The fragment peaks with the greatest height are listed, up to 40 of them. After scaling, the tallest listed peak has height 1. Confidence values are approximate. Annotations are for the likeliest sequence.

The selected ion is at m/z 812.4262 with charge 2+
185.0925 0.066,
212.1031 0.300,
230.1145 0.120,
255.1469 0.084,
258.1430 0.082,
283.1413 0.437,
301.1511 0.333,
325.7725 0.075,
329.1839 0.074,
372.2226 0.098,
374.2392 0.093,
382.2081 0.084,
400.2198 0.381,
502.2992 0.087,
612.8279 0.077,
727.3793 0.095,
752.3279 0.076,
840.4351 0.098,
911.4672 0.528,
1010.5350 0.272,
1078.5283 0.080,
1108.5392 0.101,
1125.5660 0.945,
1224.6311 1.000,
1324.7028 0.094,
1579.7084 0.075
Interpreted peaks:
1224.6311 y11
1125.5660 y10
911.4672 y8
283.1413 b4-H2O
400.2198 b5
301.1511 b4
212.1031 b3-H2O
1010.5350 y9
230.1145 b3
1108.5392 y10-NH3
372.2226 a5
840.4351 y7
374.2392 y3
502.2992 y4
382.2081 b5-H2O
258.1430 internal-SAV
612.8279 y11^2+
329.1839 internal-ASAV
Ranked matches:
1. AASAVVDVANSHQNIK (confidence 99%)
Mods: none; Molecular formula: C68H114N22O24; Calculated monoisotopic mass: 1622.8376 Da; Precursor error: +0.1 ppm; Cleavages seen: 9 of 15; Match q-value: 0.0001; Neutral mass: 1622.838 Da

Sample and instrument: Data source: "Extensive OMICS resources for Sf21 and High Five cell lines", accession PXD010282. Species in the dataset: Spodoptera frugiperda and Trichoplusia ni. Recorded for this sample: strain: High Five; material: cells; extract: tryptic peptides, high pH reversed-phase prefractionated; method: MaxQuant Andromeda peak list, HCD FTMS. Digested with trypsin. Where isotope peaks gave a fragment's charge, it was converted to its singly charged m/z.